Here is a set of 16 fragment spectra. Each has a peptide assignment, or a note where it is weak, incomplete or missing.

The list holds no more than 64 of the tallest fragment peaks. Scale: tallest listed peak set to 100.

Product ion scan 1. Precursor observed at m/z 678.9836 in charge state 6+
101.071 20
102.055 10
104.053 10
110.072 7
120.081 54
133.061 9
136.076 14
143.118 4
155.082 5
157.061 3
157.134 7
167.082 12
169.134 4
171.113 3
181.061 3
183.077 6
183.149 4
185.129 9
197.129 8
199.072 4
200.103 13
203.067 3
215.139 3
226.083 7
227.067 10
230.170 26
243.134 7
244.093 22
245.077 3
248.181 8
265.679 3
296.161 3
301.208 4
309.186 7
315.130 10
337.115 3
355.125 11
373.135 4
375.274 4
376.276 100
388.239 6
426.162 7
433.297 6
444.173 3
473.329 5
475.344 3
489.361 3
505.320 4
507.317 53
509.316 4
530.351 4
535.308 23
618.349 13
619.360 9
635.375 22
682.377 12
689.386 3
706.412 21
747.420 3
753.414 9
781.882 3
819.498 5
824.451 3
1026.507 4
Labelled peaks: none
Best match: unassigned

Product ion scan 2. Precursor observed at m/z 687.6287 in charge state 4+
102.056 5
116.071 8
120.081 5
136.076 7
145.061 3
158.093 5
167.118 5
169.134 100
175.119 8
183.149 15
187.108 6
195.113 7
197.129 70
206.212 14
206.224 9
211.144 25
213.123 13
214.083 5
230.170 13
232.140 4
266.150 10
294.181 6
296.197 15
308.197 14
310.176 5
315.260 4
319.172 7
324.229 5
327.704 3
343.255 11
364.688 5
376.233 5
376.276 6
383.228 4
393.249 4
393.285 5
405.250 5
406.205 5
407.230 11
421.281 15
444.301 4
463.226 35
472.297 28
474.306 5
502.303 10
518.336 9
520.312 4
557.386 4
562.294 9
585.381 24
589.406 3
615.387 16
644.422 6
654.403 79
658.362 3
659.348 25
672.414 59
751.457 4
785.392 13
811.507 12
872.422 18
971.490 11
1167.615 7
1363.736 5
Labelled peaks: immonium E 102.056, internal SG 145.061, y1-17 158.093, internal PP-28 167.118, internal PV-28 169.134, y1 175.119, internal PL-28 183.149, internal VS 187.108, internal PP 195.113, internal PV 197.129, internal PL 211.144, tag ion 230.170, y2 232.140, internal PVP 294.181, internal VPV 296.197, internal PPL 308.197, a1 315.260, y3 319.172, internal PLL 324.229, b1 343.255, y8-98^2 364.688, internal PVVS 383.228, internal PVPV 393.249, internal PPPL 405.250, y4 406.205, internal PPLL 421.281, a2 444.301, y5 463.226, b2 472.297, internal PPPPL 502.303, internal PPPLL 518.336, a3 557.386, y6 562.294, b3 585.381, internal PPPPLL 615.387, a4 644.422, b4-18 654.403, y7 659.348, b4 672.414, b5-18 751.457, y9-98 785.392, y10-98 872.422, y11-98 971.490, y13-98 1167.615, y15-98 1363.736
Best match: [TMT6plex]-LELSPPPPLLPVPVVSGS[Phospho]PVGSSGR (confidence 0.99)
Explained intensity: 84%
Cleavages seen: 11 of 24

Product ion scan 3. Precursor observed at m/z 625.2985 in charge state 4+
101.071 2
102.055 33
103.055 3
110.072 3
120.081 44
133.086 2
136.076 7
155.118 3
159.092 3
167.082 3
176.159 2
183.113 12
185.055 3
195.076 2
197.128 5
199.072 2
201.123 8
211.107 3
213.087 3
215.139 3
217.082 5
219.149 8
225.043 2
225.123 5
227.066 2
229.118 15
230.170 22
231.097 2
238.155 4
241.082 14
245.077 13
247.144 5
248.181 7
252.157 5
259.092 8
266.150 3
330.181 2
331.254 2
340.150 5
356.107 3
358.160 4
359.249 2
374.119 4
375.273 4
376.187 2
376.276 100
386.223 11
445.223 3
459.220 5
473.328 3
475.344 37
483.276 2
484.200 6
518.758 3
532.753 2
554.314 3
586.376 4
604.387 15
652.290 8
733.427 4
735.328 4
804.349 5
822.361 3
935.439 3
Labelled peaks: immonium E 102.055, immonium F 120.081, internal SL-18 183.113, internal SL 201.123, internal VE-18 211.107, internal DE-28 217.082, internal FV-28 219.149, internal DE-18 227.066, internal VE 229.118, tag ion 230.170, internal EE-28 231.097, internal EE-18 241.082, internal DE 245.077, internal FV 247.144, internal EE 259.092, internal ELD-18 340.150, internal DEE-18 356.107, internal ELD 358.160, y1-17 359.249, internal DEE 374.119, internal FVE 376.187, y1 376.276, b2-98 386.223, y2 475.344, b3-98 483.276, b2 484.200, b4-98 554.314, y3-18 586.376, y3 604.387, b4 652.290, y4 733.427, b5-98 735.328, b6-98 822.361, b7-98 935.439
Best match: [TMT6plex]-SS[Phospho]PAT[Phospho]SLFVELDEEEVK[TMT6plex] (confidence 0.45); or [TMT6plex]-SS[Phospho]PATS[Phospho]LFVELDEEEVK[TMT6plex] (confidence 0.40); or [TMT6plex]-S[Phospho]SPAT[Phospho]SLFVELDEEEVK[TMT6plex] (confidence 0.05); or [TMT6plex]-S[Phospho]SPATS[Phospho]LFVELDEEEVK[TMT6plex] (confidence 0.05)
Positional isomers that this scan does not fully resolve.

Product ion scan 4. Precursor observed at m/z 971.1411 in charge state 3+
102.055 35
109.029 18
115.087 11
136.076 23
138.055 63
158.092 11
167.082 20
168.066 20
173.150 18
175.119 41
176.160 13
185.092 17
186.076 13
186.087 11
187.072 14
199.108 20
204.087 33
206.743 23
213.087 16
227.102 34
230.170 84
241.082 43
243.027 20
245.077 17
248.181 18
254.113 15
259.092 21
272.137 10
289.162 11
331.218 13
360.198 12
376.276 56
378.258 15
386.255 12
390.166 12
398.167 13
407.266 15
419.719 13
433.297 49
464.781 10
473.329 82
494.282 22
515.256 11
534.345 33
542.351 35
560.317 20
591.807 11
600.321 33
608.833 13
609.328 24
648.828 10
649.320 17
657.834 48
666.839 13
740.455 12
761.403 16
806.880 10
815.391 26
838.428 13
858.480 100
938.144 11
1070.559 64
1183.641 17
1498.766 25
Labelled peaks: none
Best match: unidentified

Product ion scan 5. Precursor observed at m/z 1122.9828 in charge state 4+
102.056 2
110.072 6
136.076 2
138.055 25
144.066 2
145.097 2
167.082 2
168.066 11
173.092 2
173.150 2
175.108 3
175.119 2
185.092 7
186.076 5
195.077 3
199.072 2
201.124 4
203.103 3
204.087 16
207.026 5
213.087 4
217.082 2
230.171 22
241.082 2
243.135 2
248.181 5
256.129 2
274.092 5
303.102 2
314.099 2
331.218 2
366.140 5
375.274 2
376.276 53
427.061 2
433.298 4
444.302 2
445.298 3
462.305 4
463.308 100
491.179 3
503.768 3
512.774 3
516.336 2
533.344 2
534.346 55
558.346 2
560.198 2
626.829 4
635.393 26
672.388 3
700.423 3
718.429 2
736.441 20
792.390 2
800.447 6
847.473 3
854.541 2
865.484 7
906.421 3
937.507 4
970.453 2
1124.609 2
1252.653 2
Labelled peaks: none
Best match: no peptide assigned

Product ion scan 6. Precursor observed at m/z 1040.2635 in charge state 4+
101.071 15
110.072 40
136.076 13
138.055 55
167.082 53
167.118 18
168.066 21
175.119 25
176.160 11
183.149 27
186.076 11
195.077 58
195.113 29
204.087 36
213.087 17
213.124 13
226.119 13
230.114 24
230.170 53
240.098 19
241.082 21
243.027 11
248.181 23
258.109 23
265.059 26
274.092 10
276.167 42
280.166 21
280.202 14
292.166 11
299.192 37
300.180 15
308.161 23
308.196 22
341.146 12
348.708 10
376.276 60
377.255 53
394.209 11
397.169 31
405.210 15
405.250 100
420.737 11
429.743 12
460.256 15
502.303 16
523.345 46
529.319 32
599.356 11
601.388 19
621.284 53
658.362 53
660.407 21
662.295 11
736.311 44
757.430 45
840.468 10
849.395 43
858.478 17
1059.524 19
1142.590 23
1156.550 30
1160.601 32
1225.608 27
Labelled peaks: none
Best match: no peptide assigned

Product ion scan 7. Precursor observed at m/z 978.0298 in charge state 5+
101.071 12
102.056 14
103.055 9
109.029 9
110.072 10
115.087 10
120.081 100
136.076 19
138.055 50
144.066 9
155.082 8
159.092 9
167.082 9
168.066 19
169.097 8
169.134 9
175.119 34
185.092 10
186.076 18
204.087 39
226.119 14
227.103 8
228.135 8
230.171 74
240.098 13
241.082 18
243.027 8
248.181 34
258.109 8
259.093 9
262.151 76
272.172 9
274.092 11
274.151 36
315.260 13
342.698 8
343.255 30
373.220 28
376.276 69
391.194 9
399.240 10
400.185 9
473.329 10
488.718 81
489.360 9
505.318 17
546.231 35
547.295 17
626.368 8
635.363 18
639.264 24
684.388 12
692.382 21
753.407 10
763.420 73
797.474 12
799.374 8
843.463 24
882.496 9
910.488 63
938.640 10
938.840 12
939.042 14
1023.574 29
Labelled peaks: none
Best match: unidentified

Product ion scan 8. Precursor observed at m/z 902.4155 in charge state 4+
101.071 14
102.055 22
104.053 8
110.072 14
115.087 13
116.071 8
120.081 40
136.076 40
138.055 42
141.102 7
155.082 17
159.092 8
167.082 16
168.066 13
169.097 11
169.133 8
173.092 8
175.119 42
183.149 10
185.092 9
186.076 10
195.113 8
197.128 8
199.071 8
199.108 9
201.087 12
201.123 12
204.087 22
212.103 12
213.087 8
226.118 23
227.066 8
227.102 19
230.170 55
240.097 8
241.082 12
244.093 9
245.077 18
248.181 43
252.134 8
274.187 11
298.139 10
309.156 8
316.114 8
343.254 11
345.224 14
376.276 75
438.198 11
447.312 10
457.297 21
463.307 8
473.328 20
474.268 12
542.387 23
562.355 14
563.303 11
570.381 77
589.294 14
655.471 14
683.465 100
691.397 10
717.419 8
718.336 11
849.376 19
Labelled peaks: none
Best match: no peptide assigned

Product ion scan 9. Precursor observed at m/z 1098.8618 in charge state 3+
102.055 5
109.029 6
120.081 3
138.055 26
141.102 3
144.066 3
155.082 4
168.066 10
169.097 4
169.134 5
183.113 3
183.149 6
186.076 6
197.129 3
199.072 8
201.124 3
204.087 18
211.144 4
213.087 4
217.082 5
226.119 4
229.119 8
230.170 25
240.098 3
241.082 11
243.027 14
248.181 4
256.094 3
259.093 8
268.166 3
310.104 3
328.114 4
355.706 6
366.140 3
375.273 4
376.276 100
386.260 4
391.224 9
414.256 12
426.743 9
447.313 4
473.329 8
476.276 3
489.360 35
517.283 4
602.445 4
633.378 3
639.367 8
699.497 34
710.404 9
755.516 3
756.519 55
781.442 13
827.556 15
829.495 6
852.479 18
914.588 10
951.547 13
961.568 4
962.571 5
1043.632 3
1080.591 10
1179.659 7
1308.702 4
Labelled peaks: none
Best match: none found

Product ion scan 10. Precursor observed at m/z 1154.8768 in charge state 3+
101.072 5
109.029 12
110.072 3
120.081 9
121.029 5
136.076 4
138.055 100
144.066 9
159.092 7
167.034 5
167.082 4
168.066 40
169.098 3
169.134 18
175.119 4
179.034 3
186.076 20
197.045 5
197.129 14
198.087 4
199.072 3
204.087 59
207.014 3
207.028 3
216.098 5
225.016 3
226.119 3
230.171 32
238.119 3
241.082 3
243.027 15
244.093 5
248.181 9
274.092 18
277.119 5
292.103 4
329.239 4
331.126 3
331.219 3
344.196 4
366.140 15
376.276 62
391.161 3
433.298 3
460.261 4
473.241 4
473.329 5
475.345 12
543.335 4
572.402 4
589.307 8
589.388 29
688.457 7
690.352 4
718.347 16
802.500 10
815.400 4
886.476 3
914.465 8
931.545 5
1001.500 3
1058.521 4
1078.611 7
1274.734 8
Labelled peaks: none
Best match: not identified

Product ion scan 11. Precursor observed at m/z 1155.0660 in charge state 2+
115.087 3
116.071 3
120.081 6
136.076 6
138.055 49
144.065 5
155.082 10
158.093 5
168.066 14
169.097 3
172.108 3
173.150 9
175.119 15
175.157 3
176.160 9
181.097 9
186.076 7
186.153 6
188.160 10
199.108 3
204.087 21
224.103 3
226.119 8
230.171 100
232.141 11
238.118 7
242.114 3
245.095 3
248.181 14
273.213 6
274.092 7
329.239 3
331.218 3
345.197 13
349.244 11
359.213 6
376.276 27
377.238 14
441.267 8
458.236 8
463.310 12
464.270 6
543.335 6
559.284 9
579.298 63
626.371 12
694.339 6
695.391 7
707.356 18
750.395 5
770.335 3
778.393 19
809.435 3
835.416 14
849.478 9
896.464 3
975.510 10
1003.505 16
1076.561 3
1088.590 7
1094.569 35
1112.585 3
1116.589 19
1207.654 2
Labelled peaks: none
Best match: no reliable match

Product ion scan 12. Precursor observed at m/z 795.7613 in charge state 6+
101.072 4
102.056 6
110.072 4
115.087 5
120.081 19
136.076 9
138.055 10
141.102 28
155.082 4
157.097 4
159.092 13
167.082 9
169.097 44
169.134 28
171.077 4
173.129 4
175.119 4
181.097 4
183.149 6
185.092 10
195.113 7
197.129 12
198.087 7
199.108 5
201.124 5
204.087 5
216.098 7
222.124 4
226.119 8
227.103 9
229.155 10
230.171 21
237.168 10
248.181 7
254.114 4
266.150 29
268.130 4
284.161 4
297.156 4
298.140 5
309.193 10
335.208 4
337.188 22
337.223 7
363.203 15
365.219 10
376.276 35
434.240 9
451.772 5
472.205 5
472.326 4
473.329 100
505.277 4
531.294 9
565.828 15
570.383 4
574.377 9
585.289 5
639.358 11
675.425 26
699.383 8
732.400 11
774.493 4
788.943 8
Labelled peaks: none
Best match: none found

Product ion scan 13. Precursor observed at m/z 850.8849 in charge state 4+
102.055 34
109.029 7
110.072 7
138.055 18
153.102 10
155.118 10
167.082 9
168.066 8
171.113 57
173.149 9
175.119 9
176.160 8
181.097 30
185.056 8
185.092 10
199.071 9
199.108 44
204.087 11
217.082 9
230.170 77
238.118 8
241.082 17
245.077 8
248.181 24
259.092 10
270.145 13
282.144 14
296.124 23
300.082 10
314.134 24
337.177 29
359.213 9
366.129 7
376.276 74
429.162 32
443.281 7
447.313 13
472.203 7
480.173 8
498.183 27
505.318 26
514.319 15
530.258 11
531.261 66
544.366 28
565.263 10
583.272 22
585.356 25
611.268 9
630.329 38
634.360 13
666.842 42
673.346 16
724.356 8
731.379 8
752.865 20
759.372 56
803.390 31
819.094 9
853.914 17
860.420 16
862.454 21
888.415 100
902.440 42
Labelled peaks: none
Best match: no confident match

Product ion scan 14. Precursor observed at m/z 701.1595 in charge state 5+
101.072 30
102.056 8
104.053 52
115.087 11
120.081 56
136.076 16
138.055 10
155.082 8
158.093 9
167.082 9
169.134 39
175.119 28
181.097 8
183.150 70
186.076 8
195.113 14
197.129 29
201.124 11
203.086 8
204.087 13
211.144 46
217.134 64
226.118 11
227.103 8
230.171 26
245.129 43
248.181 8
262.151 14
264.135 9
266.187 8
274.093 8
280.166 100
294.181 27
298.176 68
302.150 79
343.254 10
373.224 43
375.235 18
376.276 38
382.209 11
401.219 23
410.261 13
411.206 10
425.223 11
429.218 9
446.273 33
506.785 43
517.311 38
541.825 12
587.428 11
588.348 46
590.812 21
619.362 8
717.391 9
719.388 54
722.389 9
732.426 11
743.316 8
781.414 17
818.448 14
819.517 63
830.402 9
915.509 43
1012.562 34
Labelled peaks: none
Best match: no peptide assigned

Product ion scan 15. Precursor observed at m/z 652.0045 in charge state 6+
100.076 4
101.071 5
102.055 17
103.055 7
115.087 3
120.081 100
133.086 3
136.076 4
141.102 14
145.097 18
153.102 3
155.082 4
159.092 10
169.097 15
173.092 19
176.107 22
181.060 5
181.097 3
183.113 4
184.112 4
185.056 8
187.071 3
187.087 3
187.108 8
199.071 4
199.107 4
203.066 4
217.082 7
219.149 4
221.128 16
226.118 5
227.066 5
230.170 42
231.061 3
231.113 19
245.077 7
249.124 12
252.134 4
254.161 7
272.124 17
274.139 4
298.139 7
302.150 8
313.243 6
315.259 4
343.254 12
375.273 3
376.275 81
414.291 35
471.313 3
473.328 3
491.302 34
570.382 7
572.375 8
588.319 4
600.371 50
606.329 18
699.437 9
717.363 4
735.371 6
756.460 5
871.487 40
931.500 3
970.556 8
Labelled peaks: none
Best match: unknown

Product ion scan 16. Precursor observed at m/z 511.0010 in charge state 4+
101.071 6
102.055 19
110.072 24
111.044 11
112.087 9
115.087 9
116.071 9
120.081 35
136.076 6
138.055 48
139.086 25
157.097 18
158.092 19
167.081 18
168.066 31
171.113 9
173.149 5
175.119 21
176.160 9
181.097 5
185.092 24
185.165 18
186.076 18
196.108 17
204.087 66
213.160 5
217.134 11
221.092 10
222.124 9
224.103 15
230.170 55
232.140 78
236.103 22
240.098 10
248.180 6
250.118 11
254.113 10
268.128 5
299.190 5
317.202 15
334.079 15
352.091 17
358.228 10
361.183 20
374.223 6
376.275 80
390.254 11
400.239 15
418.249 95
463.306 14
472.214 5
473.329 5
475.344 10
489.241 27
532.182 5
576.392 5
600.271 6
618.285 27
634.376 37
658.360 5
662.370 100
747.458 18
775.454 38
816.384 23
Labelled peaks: immonium Q 101.071, immonium E 102.055, immonium R-17 112.087, immonium F 120.081, internal PS-28 157.097, y1-17 158.092, internal PS-18 167.081, y1 175.119, y3^2 181.097, internal PS 185.092, internal IV-28 185.165, internal IV 213.160, tag ion 230.170, y2 232.140, b1 317.202, internal PSS[Phospho]-18 334.079, internal PSS[Phospho] 352.091, y3 361.183, a2 390.254, b2-18 400.239, b2 418.249, y4-17 472.214, y4 489.241, y5-18 600.271, y5 618.285, a4 634.376, b4 662.370, a5 747.458, b5 775.454, y7 816.384
Best match: [TMT6plex]-STPFIVPSS[Phospho]PTEQEGR (confidence 0.70); or [TMT6plex]-STPFIVPS[Phospho]SPTEQEGR (confidence 0.30)
Positional isomers that this scan does not fully resolve.

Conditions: Source organism: Homo sapiens. The mass spectrometer used for acquisition was Q Exactive.